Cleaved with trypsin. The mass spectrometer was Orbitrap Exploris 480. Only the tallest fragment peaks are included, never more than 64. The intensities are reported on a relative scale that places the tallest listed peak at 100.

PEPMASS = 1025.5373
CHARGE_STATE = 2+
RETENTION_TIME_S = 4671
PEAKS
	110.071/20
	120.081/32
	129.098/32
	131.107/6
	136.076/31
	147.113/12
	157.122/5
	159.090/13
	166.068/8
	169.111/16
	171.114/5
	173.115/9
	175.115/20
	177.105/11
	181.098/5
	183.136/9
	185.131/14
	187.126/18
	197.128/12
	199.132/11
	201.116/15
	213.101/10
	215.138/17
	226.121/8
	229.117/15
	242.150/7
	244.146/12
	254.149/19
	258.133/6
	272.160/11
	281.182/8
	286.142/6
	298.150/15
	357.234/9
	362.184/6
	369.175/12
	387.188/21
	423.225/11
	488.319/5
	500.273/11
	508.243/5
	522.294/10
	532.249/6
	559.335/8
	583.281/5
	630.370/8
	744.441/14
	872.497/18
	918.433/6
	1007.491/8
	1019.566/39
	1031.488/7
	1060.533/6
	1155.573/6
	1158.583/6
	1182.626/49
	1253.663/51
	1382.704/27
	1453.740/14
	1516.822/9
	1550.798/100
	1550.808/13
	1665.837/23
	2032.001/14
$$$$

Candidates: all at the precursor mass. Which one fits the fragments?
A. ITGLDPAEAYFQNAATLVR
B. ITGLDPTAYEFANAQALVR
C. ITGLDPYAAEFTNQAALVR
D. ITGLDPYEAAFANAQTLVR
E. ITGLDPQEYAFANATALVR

Chosen: A (ITGLDPAEAYFQNAATLVR).

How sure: 0.99
Ions assigned:
m/z 120.081: immonium F
m/z 136.076: immonium Y
m/z 171.114: internal GL
m/z 197.128: b2-H2O
m/z 215.138: b2
m/z 229.117: internal LD
m/z 254.149: b3-H2O
m/z 272.160: b3
m/z 286.142: internal GLD
m/z 369.175: internal PAEA
m/z 387.188: internal TGLD
m/z 488.319: y4
m/z 500.273: b5
m/z 744.441: y7
m/z 872.497: y8
m/z 1019.566: y9
m/z 1031.488: b10
m/z 1182.626: y10
m/z 1253.663: y11
m/z 1382.704: y12
m/z 1453.740: y13
m/z 1550.798: y14
m/z 1665.837: y15